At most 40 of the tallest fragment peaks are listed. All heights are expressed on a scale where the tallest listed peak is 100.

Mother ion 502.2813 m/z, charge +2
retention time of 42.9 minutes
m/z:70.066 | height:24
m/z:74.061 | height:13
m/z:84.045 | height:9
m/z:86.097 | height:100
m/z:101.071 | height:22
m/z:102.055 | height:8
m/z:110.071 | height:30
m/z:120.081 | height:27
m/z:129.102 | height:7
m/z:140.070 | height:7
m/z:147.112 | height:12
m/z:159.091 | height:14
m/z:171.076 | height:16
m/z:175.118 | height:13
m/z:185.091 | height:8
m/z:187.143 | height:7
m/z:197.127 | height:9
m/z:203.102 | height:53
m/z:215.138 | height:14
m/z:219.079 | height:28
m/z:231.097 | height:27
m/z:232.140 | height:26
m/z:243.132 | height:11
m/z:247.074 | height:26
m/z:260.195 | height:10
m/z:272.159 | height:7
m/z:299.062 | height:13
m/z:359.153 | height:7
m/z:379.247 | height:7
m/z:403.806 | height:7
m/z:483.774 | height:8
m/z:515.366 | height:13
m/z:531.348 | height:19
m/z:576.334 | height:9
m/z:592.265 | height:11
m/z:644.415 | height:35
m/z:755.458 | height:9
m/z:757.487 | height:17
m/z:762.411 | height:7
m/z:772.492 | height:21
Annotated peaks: 175.118 = y1 +R; 515.366 = y4 +VLK; 644.415 = y5 +E; 757.487 = y6 +L; 379.247 = y6++; 247.074 = b2 +DM; 219.079 = a2; 84.045 = imm(E-H2O); 86.097 = imm(L/I); 102.055 = imm(E)
Sequence: DMLEVLKR 0.90
Molecular formula: C43H78N12O13S
Monoisotopic mass: 1002.5532 Da
Error: -5.1 ppm
Matched intensity: 36%
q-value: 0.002
From protein: PAB1-binding protein 1 (PBP1, P53297)
Protein's organism: Saccharomyces cerevisiae
Neutral mass: 1002.548 Da
Order taken from the database: D1-M2, V5-K7

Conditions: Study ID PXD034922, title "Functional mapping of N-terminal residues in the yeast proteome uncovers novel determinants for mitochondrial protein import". Origin (species): Saccharomyces cerevisiae. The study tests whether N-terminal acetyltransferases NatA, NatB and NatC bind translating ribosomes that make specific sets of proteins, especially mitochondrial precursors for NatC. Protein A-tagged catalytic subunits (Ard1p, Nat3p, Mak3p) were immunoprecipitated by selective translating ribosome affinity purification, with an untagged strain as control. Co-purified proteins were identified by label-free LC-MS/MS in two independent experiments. Experimental condition: strain: BY4741; material: cells; genotype: NAT3-protein A tagged; treatment: bait Nat3p (NatB); extract: IgG affinity purification of translating ribosomes (sel-TRAP). The digest was prepared with trypsin. Spectra were recorded on Q Exactive using HCD fragmentation.